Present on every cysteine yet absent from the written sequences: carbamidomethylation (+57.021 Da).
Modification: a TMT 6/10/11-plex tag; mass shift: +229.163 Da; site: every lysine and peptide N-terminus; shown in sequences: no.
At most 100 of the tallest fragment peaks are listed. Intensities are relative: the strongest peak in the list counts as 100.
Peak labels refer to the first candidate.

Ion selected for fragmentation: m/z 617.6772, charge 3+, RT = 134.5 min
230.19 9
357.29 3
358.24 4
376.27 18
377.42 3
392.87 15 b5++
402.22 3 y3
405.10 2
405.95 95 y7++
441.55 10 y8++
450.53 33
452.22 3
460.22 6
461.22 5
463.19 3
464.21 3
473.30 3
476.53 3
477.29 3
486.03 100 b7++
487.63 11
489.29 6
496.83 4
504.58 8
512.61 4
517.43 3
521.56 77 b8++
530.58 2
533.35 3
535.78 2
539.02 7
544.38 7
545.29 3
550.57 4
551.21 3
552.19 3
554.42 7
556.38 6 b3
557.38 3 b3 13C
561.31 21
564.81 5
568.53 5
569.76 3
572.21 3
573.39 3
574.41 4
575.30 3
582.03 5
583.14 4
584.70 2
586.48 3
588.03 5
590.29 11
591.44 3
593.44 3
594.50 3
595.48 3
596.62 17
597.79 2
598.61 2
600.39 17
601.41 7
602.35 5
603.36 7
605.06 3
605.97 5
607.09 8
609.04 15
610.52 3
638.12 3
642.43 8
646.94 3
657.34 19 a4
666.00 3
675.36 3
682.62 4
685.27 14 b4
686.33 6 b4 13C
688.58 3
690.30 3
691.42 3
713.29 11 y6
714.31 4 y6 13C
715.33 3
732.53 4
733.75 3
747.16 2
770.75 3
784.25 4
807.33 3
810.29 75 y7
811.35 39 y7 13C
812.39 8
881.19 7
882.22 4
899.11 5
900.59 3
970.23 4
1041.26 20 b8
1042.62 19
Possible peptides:
1. LNVEVDAAPPVDLNR (0.99)
PTMs: only the fixed ones
Backbone bonds with an ion: 7 of 14
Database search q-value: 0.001
Species: Homo sapiens
Precursor neutral mass: 1850.010 Da
Stretches of unproven order: L1-V3, D6-A7, P10-D12, L13-R15

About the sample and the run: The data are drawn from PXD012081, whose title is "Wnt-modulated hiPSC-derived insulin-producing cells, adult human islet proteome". The analysed material came from Homo sapiens. Conditions of this sample: run type: fraction series; material: hiPSC-derived pancreatic endocrine cells and adult pancreatic islets (mixed in TMT pool); extract: basic pH reversed-phase peptide fraction. The proteins were cleaved with trypsin. The instrument was Orbitrap Fusion, and the fragmentation method was CID. Fragment masses are of low resolution, good to about 0.5 m/z.